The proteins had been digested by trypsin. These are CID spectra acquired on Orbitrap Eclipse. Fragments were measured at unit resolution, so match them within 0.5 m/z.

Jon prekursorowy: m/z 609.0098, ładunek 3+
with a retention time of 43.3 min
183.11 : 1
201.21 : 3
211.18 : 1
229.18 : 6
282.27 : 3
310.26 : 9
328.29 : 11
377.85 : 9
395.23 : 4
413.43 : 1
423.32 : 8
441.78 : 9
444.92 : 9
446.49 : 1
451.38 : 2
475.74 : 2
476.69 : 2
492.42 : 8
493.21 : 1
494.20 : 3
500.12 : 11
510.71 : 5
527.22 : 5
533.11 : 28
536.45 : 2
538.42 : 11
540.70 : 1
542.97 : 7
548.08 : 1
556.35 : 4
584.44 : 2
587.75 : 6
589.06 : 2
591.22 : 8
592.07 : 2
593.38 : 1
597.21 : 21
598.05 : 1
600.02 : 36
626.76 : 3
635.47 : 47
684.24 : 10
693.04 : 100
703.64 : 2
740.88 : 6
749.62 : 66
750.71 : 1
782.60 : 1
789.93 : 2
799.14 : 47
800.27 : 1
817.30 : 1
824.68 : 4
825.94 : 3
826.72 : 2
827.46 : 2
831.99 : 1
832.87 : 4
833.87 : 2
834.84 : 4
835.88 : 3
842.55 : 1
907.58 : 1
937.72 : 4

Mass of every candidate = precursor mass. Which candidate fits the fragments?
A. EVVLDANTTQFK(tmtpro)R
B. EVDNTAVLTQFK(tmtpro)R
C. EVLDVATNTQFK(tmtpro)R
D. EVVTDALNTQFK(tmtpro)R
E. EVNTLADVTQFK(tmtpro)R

The peptide is EVVLDANTTQFK(tmtpro)R (A).

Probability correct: 99%
Peak labels: a2 = 201.21, b2 = 229.18, b3-H2O = 310.26, b3 = 328.29, y3²⁺ = 377.85, b4-H2O = 423.32, y4²⁺ = 441.78, y5²⁺ = 492.42, y10³⁺ = 500.12, y11³⁺ = 533.11, b10²⁺ = 536.45, b5-H2O = 538.42, y6²⁺ = 542.97, b5 = 556.35, y7²⁺ = 600.02, y8²⁺ = 635.47, y9-H2O²⁺ or y9-NH3²⁺ = 684.24, y9²⁺ = 693.04, y10²⁺ = 749.62, y11²⁺ = 799.14, b12²⁺ = 825.94